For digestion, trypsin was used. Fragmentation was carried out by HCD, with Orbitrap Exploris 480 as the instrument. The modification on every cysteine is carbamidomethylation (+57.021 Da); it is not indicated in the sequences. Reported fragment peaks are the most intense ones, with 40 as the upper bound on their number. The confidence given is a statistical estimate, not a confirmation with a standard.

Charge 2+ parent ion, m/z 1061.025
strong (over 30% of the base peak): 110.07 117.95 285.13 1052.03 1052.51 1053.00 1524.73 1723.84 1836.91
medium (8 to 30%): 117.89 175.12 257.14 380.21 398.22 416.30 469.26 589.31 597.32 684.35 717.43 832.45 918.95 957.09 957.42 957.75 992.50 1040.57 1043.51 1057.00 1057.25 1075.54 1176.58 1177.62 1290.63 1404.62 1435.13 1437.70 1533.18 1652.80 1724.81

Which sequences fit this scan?
HFLAQSFNTNEDTAEKLR
Match confidence: almost certain, 99%
Other possibilities: nothing close

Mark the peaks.
- imm(H), 110.07
- y_1+, 175.12
- a_2+, 257.14
- b_2+, 285.13
- b_3-H2O+, 380.21
- b_3+, 398.22
- y_3+, 416.30
- b_4+, 469.26
- b_5+, 597.32
- b_6+, 684.35
- y_6+, 717.43
- y_7+, 832.45
- y_16++, 918.95
- y_17++, 992.50
- prec-NH3++, 1052.51
- y_9+, 1075.54
- y_10+, 1176.58
- y_11+, 1290.63
- b_12+, 1404.62
- y_12+, 1437.70
- y_13+, 1524.73
- y_14+, 1652.80
- y_15+, 1723.84
- y_16+, 1836.91

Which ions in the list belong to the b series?
b2, b3, b4, b5, b6 and b12.

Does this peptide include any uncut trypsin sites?
1, after K16.

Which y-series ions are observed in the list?
y1, y3, y6, y7, y9, y10, y11, y12, y13, y14, y15, y16 and y17.

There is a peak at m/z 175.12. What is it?
The peak at m/z 175.12 is assigned to y_1+, which represents the last residue (R), charge 1+.